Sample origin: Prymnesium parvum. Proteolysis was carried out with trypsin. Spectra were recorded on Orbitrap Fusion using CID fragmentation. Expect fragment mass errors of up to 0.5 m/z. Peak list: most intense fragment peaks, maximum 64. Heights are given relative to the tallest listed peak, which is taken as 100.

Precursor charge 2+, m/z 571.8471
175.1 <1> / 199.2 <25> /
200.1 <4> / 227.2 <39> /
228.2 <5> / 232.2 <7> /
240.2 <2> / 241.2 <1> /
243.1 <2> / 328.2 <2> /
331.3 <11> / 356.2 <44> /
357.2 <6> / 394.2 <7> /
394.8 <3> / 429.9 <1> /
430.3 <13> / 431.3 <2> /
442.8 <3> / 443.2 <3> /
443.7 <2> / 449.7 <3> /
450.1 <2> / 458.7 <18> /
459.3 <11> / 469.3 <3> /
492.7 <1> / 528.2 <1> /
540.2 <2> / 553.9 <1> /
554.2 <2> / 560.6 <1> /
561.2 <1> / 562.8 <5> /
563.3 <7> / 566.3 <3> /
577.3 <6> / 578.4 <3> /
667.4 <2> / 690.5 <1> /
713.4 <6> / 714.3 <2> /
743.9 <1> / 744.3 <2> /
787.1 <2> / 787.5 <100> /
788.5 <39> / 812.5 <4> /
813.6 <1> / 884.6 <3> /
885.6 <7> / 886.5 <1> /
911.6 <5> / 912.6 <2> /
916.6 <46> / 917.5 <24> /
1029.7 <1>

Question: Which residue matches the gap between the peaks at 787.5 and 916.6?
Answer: Between the peaks lies a gap of 129.1, matching glutamate (E), for which the residue mass is 129.0.

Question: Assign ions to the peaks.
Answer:
175.1,y(1)+ +R
232.2,y(2)+ +G
331.3,y(3)+ +V
430.3,y(4)+ +V
577.3,y(5)+ +F
787.5,y(7)+ +PL
394.2,y(7)++
916.6,y(8)+ +E
458.7,y(8)++
227.2,b(2)+ +LL
356.2,b(3)+ +E
566.3,b(5)+ +PL
713.4,b(6)+ +F
812.5,b(7)+ +V
911.6,b(8)+ +V
199.2,a(2)+
562.8,prec-H2O++
357.2,b(3)+ M+1
431.3,y(4)+ M+1
578.4,y(5)+ M+1
714.3,b(6)+ M+1
788.5,y(7)+ M+1
813.6,b(7)+ M+1
912.6,b(8)+ M+1
917.5,y(8)+ M+1

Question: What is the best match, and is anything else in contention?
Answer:
1) LLEPLFVVGR (confident)

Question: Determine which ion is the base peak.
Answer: m/z 787.5 is y(7)+: the last 7 residues (PLFVVGR), charge 1+.

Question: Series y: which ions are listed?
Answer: y1, y2, y3, y4, y5, y7 and y8.

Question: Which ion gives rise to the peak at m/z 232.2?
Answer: Peak at m/z 232.2, assigned y(2)+: the last 2 residues (GR), charge 1+.